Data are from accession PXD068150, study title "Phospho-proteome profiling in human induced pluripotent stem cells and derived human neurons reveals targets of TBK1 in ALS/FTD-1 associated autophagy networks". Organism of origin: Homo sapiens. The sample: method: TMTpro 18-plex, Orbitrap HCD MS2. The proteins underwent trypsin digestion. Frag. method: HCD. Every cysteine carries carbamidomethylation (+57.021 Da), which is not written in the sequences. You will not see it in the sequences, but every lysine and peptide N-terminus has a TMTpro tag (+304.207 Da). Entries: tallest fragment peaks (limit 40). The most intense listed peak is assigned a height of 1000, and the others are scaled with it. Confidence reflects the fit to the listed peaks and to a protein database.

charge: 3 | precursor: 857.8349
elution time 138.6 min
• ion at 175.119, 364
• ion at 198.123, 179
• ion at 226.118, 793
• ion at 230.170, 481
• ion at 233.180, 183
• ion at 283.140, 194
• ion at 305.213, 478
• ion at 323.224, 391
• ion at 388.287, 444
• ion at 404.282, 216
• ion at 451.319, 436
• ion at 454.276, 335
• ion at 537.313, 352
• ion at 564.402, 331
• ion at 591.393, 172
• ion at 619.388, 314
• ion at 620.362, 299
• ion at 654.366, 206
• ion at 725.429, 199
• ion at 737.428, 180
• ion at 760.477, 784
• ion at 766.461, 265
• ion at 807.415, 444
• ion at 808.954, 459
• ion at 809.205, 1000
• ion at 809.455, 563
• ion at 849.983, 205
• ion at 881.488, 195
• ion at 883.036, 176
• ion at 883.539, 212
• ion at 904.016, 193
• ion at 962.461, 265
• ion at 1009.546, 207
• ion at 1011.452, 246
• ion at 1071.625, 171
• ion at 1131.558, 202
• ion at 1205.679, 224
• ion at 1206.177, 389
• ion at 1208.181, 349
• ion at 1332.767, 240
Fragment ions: 305.213 [cleaved tag], 404.282 [b1], 451.319 [y1], 564.402 [y2], 620.362 [b6 2+], 725.429 [b8 2+], 766.461 [y4], 807.415 [b5], 881.488 [y5], 883.036 [y10 2+], 883.539 [y10 2+ 13C], 1009.546 [y6], 1332.767 [y9]
Putative peptide: VSNSDKPLIQDSDLK [0.99]
Modifications: only the fixed ones | Elemental formula: C94[13C]21H194N22[15N]6O36 | Calculated mass: 2570.4737 Da | Precursor mass error: +3.6 ppm | Share of listed intensity explained: 28% | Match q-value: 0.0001 | Protein's organism: Homo sapiens | Observed mass: 2570.483 Da